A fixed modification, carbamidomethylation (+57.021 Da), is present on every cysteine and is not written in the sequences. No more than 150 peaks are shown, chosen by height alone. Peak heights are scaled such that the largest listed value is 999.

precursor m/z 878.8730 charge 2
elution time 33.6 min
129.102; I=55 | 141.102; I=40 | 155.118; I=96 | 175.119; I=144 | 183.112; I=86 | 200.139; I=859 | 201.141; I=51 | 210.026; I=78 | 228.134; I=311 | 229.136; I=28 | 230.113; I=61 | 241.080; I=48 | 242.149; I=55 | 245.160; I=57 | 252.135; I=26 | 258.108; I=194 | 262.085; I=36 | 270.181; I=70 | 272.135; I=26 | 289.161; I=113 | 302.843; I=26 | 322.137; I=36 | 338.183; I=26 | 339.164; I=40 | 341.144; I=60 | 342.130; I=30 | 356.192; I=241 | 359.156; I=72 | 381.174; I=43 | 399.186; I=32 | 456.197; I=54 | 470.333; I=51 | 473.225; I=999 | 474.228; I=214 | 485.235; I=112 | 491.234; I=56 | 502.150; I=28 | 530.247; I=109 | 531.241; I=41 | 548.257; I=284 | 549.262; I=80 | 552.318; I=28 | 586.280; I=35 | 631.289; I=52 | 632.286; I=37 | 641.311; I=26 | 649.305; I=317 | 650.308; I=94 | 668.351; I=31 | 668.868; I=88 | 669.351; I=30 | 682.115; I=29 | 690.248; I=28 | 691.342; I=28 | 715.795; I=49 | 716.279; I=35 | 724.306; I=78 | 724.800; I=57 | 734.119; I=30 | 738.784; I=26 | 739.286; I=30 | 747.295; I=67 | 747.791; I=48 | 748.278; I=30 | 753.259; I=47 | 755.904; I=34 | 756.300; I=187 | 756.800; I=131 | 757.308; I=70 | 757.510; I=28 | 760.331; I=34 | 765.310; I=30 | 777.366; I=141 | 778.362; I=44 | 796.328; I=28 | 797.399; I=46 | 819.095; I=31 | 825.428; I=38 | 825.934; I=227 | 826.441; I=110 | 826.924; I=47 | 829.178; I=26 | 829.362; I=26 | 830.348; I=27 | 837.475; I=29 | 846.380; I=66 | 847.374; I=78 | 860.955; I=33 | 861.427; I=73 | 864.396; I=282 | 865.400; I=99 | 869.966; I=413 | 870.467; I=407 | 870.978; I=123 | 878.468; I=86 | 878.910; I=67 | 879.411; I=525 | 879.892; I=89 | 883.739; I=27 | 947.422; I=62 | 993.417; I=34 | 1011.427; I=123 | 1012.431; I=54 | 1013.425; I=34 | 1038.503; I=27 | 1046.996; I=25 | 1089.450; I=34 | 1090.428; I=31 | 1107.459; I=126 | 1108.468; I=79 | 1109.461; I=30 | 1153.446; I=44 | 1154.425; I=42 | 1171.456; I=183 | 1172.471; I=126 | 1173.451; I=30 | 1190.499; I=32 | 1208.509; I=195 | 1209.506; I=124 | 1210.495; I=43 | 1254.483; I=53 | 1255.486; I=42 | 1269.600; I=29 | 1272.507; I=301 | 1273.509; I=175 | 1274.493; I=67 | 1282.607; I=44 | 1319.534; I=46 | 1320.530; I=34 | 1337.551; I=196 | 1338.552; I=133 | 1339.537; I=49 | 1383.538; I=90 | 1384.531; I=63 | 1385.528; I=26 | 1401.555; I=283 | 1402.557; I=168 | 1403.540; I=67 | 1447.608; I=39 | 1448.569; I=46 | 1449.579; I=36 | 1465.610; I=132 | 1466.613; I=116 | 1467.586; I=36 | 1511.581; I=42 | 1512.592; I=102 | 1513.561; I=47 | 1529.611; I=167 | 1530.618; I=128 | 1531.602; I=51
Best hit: NIQETCM[+15.9949]SQTGW[+15.9949]NR
ID confidence: 0.90
Lower-ranked matches: none found
Modifications: oxidation on M7 and oxidation on W12 | Formula: C69H109N23O27S2 | Monoisotopic mass: 1755.7305 Da | Precursor mass error: +0.6 ppm | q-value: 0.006 | From protein: Glucose-6-phosphate 1-dehydrogenase X (G6pdx, Q00612) | Location: 153-166 | Species: Mus musculus | Residues the ladder does not order: N1-I2
Identified fragments: 175.119: y1; 200.139: a2; 201.141: a2 13C; 228.134: b2; 229.136: b2 13C; 230.113: internal-QT; 242.149: internal-IQ; 258.108: internal-QE; 262.085: internal-TC; 272.135: y2-NH3; 289.161: y2; 338.183: b3-H2O; 339.164: b3-NH3; 341.144: internal-QET-H2O; 356.192: b3; 359.156: internal-QET; 473.225: y3-H2O; 474.228: y3-H2O 13C; 485.235: b4; 491.234: y3; 530.247: y4-H2O; 548.257: y4; 549.262: y4 13C; 586.280: b5; 631.289: y5-H2O; 649.305: y5; 650.308: y5 13C; 756.300: y12-H2O 2+; 756.800: y12-H2O 2+ 13C; 757.308: y12-H2O 2+ 13C2; 760.331: y6-NH3; 765.310: y12 2+; 777.366: y6; 778.362: y6 13C; 846.380: y7-H2O; 847.374: y7-NH3; 864.396: y7; 865.400: y7 13C; 993.417: y8-H2O; 1011.427: y8; 1012.431: y8 13C; 1013.425: y8 13C2; 1090.428: b9-H2O; 1107.459: y9-CH4SO; 1108.468: y9-CH4SO 13C; 1109.461: y9-CH4SO 13C2; 1153.446: y9-H2O; 1154.425: y9-NH3; 1171.456: y9; 1208.509: y10-CH4SO; 1209.506: y10-CH4SO 13C; 1254.483: y10-H2O; 1255.486: y10-H2O 13C; 1272.507: y10; 1273.509: y10 13C; 1337.551: y11-CH4SO; 1338.552: y11-CH4SO 13C; 1383.538: y11-H2O; 1384.531: y11-H2O 13C; 1385.528: y11-H2O 13C2; 1401.555: y11; 1402.557: y11 13C; 1465.610: y12-CH4SO; 1466.613: y12-CH4SO 13C; 1511.581: y12-H2O; 1512.592: y12-NH3; 1529.611: y12; 1530.618: y12 13C

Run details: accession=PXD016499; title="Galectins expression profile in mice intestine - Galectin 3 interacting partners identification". Organism of origin: Mus musculus. Conditions of this sample: strain: C57BL/6; material: jejunum enterocytes. The protease used was trypsin. Fragmented by HCD.